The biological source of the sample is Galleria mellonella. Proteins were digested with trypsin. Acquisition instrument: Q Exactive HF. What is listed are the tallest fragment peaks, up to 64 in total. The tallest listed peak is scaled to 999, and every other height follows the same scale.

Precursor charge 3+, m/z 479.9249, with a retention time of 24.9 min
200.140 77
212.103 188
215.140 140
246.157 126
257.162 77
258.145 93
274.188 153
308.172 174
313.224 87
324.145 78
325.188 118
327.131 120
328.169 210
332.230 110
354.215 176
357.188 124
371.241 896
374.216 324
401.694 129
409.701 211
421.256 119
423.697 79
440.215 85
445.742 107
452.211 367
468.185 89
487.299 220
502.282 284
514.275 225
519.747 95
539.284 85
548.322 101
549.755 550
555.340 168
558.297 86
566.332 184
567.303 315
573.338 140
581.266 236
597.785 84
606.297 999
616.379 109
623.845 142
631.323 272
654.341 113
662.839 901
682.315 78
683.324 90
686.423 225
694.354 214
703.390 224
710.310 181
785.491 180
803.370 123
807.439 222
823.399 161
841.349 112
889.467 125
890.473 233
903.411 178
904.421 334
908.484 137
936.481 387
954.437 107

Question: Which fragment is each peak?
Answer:
y2: 274.188
y3: 371.241
y4: 502.282
y5: 631.323
y7: 803.370
y8: 904.421
y9^2+: 549.755
y10^2+: 606.297
y11^2+: 662.839
b7: 807.439
b8: 936.481
y2-NH3: 257.162
y3-NH3: 354.215
y10-NH3^2+: 597.785
a8: 908.484
int LH(cam): 308.172
int MPV: 328.169
int LLH(cam): 421.256
int H(cam)TGD: 468.185

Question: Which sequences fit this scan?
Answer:
1) ILLH(cam)TGDEMPVR (prob. 0.85)

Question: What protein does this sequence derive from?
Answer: Basic juvenile hormone-suppressible protein 1 (LOC113509921, A0A6J1WF64), residues 312 to 323.